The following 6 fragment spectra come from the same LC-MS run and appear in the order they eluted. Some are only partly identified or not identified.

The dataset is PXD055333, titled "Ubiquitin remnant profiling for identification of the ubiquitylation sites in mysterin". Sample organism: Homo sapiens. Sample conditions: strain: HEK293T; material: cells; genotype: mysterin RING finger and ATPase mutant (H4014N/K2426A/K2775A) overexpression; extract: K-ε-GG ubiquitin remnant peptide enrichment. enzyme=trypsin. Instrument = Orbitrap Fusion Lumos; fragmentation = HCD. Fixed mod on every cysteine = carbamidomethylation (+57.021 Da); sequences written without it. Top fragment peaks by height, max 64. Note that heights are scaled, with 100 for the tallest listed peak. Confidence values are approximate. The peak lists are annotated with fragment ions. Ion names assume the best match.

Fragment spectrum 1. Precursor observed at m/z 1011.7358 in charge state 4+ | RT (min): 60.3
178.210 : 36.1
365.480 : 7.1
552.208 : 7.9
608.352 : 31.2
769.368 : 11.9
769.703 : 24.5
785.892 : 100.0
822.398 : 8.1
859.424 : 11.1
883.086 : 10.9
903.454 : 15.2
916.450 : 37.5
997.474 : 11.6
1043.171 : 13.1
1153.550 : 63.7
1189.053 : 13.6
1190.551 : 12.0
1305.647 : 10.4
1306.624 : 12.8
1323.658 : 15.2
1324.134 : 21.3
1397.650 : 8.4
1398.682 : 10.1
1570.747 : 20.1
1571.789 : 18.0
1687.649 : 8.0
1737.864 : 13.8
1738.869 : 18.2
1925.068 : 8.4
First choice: no reliable match
Measured neutral mass: 4042.914 Da

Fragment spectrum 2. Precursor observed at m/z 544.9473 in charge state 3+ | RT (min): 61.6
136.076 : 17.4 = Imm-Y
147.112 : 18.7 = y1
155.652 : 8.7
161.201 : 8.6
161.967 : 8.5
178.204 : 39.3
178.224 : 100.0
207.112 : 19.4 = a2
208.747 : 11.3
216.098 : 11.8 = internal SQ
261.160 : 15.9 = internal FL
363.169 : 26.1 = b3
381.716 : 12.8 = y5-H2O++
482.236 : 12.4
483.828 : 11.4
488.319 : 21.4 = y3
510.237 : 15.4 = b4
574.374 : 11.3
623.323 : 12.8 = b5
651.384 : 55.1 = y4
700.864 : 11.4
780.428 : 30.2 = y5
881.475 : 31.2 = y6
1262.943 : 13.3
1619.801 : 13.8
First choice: FSQFLETEYK[GG]VK, very likely
Calculated mass: 1631.8195 Da
Matched intensity: 54%
Protein's organism: Homo sapiens
Measured neutral mass: 1631.820 Da
Order taken from the database: F1-Q3, K10-V11

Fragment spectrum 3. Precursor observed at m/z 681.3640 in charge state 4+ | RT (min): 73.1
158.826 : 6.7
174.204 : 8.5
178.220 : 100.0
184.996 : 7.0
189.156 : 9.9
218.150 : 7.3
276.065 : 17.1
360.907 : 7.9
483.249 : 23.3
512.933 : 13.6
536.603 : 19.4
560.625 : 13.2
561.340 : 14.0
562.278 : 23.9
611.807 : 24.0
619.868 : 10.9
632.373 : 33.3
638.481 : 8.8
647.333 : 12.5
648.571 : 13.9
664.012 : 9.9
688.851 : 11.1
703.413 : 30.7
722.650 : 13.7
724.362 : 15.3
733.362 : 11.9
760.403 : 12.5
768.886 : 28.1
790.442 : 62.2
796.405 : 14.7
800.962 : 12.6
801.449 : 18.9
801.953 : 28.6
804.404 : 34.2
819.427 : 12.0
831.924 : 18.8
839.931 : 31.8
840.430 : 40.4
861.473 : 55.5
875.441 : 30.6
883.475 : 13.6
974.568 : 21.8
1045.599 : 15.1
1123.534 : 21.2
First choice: unknown
Measured neutral mass: 2721.427 Da

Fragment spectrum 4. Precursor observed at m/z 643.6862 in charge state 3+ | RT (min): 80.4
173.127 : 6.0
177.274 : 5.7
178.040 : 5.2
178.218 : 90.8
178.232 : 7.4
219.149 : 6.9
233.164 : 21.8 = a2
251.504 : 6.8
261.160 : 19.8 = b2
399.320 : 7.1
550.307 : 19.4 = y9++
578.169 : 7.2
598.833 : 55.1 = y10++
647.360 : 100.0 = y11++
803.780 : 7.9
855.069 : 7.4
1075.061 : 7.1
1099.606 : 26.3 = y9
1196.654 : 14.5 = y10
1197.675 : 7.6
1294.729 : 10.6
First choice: IFVFEPPPGVK[GG]ANMLR, very likely
Calculated mass: 1928.0342 Da
Matched intensity: 58%
Protein's organism: Homo sapiens
Measured neutral mass: 1928.037 Da
Order taken from the database: I1-F2, V3-E5, P8-R16

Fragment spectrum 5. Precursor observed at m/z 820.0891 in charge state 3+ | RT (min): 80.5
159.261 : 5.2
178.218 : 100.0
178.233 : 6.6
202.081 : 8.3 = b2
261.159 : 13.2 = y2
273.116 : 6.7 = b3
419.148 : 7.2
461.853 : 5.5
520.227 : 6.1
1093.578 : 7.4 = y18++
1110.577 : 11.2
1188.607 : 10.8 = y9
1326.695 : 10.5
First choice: SNASLTNNQNLIQSLK[GG]EDLNK, toss-up
Measured neutral mass: 2457.245 Da

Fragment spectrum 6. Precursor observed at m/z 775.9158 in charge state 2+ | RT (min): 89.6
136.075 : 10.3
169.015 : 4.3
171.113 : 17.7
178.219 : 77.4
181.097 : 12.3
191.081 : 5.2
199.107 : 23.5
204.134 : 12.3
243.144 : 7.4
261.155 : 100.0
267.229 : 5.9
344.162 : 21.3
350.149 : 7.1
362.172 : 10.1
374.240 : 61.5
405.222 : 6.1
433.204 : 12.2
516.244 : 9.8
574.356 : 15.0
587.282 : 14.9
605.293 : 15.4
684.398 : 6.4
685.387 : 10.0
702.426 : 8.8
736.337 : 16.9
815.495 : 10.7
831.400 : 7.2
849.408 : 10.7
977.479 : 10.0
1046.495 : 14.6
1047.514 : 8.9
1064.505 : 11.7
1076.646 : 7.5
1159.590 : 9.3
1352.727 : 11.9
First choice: unidentified
Measured neutral mass: 1549.817 Da